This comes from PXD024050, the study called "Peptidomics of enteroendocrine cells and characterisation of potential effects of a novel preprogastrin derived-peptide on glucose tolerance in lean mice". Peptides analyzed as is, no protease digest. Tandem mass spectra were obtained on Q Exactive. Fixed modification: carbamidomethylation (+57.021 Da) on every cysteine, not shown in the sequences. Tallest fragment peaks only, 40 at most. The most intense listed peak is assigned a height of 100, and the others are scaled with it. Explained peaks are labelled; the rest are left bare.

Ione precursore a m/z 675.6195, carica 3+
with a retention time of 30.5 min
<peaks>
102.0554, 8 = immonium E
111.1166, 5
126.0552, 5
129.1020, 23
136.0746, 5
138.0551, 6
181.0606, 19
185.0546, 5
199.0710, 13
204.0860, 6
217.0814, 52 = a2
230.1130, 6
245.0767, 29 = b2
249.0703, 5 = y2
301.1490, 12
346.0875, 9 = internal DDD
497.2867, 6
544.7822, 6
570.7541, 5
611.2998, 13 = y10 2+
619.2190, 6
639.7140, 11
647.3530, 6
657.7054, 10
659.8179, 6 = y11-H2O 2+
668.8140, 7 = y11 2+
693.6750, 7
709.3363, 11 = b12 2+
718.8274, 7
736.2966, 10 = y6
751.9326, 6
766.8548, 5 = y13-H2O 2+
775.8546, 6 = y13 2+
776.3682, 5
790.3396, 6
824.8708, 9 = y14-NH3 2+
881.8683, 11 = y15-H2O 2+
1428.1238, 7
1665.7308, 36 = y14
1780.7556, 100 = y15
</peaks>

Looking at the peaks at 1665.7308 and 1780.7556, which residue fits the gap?
The residue mass of aspartate (D) is 115.0269, which matches the gap of 115.0248.

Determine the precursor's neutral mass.
The value is 2023.837 Da, the product of (m/z − 1.00728) and 3.

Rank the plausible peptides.
DEDDDVDTKKQKTEEDD
Confidence: 99%